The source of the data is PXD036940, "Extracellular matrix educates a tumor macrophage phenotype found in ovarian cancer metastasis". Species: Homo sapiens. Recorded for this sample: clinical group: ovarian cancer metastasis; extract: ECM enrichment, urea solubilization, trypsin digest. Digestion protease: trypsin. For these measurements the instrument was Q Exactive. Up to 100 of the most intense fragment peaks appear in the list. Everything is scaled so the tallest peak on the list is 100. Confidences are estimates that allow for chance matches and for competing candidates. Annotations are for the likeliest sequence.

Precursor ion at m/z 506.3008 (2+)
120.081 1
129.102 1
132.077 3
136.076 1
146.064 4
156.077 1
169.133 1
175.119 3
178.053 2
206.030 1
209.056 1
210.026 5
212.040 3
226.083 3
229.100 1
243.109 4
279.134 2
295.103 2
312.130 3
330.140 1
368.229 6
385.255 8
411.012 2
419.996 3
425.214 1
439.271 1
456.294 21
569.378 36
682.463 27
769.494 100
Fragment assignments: 175.119 (y1), 385.255 (y3), 456.294 (y4), 569.378 (y5), 682.463 (y6), 769.494 (y7), 243.109 (b2), 330.140 (b3), 368.229 (y3-NH3), 439.271 (y4-NH3), 226.083 (b2-NH3), 312.130 (b3-H2O), 425.214 (b4-H2O)
Possible sequences:
* NQSLLAPLR: 99%
Mods: none
Formula: C44H78N14O13
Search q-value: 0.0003
Source protein: Keratin, type II cytoskeletal 7 (KRT7, P08729)
Specificity: one end was not made by the enzyme
Residues the ladder does not order: N1-Q2, P7-L8